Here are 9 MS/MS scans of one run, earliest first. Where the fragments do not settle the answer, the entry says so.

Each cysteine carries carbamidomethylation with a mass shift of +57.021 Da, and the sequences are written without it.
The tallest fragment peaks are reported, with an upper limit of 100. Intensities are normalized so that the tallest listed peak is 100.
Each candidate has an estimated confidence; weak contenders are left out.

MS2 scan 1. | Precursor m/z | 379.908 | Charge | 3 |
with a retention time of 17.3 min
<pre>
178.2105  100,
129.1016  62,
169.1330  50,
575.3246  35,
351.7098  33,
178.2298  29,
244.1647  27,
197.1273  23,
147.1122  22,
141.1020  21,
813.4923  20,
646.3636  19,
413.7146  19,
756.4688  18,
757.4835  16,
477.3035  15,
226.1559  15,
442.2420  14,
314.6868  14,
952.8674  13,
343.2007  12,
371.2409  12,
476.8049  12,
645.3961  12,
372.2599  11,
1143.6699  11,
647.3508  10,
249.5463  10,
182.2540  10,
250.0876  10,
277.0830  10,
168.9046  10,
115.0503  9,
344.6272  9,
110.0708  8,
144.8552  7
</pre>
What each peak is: [(129.1016, "y1-H2O"), (147.1122, "y1"), (226.1559, "b2"), (244.1647, "y2"), (372.2599, "y3"), (756.4688, "y6"), (813.4923, "y7")]
Sequence: KPVGAAK(+114.04)KPK [good, 95%]

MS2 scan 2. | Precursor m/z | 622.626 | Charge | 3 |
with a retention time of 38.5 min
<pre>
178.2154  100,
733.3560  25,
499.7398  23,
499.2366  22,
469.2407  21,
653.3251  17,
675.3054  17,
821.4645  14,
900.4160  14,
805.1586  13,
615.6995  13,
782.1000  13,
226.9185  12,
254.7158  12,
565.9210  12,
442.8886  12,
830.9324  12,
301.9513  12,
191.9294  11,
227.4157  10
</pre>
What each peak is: [(469.2407, "internal PK(+114.04)E"), (499.2366, "y9²⁺"), (499.7398, "y9²⁺+i"), (653.3251, "internal PSPK(+114.04)E"), (675.3054, "y6"), (733.3560, "y12²⁺"), (900.4160, "y8")]
Sequence: ESPSPK(+114.04)EPPQDNPSSR [good, 90%]

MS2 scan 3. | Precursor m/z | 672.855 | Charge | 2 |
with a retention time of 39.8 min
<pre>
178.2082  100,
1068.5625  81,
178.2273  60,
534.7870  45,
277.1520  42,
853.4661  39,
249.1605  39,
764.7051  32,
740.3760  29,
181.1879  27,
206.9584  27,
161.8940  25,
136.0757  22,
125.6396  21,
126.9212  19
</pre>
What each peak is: [(136.0757, "immonium Y"), (249.1605, "a2"), (277.1520, "b2"), (534.7870, "y8²⁺"), (740.3760, "y5"), (853.4661, "y6"), (1068.5625, "y8")]
Sequence: YLSQLK(+114.04)DAHR [good, 90%]

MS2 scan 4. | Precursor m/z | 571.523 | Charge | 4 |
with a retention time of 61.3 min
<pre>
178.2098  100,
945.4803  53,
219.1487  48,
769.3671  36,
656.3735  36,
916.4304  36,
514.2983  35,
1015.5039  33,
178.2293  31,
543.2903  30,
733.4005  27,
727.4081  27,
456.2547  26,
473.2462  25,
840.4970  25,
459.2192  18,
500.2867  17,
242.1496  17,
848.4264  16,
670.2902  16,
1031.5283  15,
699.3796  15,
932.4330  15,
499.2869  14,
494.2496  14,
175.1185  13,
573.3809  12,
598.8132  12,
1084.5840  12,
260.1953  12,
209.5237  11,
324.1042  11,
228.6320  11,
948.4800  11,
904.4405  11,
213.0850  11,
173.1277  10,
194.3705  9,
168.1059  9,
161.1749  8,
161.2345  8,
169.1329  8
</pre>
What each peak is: [(219.1487, "a2"), (260.1953, "y2"), (473.2462, "y7²⁺"), (573.3809, "y4"), (733.4005, "y5"), (848.4264, "y6"), (916.4304, "b7"), (945.4803, "y7"), (1015.5039, "b8")]
Sequence: FVFHQEQVYCPDCAK(+114.04)KL [fair, 80%] or FVFHQEQVYCPDCAKK(+114.04)L [speculative, 10%]
Too few site-determining ions to place the modification firmly.

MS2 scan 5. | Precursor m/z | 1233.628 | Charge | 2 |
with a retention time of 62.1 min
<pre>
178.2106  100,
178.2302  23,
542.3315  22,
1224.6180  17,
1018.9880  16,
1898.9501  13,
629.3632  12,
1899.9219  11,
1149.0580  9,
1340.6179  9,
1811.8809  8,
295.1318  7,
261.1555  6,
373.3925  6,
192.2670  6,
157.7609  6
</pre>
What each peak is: [(261.1555, "y2"), (542.3315, "y5"), (629.3632, "y6"), (1224.6180, "prec-H2O²⁺"), (1811.8809, "y16"), (1898.9501, "y17")]
Sequence: LGFLHSGTAK(+114.04)SVTCTYSPALNK [tentative, 60%]

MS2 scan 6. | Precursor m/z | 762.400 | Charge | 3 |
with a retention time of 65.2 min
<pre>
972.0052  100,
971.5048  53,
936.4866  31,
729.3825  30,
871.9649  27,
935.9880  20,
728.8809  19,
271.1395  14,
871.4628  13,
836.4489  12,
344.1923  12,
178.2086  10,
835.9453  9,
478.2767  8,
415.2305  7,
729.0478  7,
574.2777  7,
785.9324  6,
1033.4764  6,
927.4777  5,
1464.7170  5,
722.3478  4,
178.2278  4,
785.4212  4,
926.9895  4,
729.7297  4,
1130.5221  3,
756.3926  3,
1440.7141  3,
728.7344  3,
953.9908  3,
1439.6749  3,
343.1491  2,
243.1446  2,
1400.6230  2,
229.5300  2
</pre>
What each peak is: [(344.1923, "b2"), (415.2305, "b3"), (478.2767, "y4"), (574.2777, "y10²⁺"), (722.3478, "y6"), (728.8809, "y13²⁺"), (729.3825, "y13²⁺+i"), (756.3926, "prec-H2O³⁺"), (785.4212, "y14²⁺"), (835.9453, "y15²⁺"), (836.4489, "y15²⁺+i"), (871.4628, "y16²⁺"), (927.4777, "y17-NH3²⁺"), (935.9880, "y17²⁺"), (936.4866, "y17²⁺+i"), (971.5048, "y18²⁺"), (972.0052, "y18²⁺+i"), (1033.4764, "y9-NH3"), (1130.5221, "y10-NH3")]
Sequence: TK(+114.04)AEATIPLVPGRDEDFVGR [good, 90%]

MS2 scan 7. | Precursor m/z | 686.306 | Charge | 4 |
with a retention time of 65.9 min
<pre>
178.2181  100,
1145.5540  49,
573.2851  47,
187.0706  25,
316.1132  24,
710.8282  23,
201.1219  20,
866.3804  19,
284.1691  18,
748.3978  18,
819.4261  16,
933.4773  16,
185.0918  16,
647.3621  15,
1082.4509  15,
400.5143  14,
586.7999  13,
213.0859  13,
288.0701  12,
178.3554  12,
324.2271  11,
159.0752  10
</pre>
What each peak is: [(159.0752, "a2"), (185.0918, "internal PD-CO"), (187.0706, "b2"), (213.0859, "internal PD"), (284.1691, "y2"), (316.1132, "b3"), (573.2851, "y10²⁺"), (748.3978, "y6"), (819.4261, "y7"), (933.4773, "y8"), (1145.5540, "y10")]
Sequence: ADEMYDK(+114.04)CIDLEPDNATTYVHK [good, 90%]

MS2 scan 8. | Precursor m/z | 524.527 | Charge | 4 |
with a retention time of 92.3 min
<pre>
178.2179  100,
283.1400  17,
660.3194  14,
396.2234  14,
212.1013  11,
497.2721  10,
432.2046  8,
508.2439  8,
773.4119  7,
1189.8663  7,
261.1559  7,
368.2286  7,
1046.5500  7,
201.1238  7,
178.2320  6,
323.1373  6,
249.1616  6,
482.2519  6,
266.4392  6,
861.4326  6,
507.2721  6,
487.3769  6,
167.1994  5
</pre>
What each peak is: [(261.1559, "y3"), (432.2046, "b3"), (660.3194, "b5"), (773.4119, "b6"), (1046.5500, "y9")]
Sequence: FHFIDIYLDELSK(+114.04)VGGK [good, 85%]

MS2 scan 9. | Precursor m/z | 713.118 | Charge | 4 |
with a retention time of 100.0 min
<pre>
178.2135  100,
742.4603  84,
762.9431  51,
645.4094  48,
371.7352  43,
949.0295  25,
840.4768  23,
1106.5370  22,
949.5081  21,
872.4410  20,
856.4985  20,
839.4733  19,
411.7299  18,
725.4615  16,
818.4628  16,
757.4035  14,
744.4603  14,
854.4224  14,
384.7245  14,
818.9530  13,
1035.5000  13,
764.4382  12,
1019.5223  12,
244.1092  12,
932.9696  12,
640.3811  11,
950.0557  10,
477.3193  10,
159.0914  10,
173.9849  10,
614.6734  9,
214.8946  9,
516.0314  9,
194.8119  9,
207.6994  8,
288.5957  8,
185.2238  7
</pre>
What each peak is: [(371.7352, "y6²⁺"), (645.4094, "y5"), (742.4603, "y6"), (757.4035, "b7"), (839.4733, "y7-NH3"), (854.4224, "b8-H2O"), (856.4985, "y7"), (872.4410, "b8"), (1035.5000, "b9"), (1106.5370, "b10")]
Sequence: ESIKDLADYASK(+114.04)NLEAMNPPLFLR [good, 90%]

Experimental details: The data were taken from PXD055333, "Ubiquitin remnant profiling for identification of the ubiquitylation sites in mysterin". The analysed material came from Homo sapiens. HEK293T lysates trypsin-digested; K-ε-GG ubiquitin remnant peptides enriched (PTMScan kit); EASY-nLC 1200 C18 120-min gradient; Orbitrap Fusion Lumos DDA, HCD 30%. Sample conditions: strain: HEK293T; material: cells; genotype: mysterin RING finger mutant (H4014N) overexpression; extract: K-ε-GG ubiquitin remnant peptide enrichment. Digested with trypsin. Mass spectrometer: Orbitrap Fusion Lumos. Fragmentation method: HCD.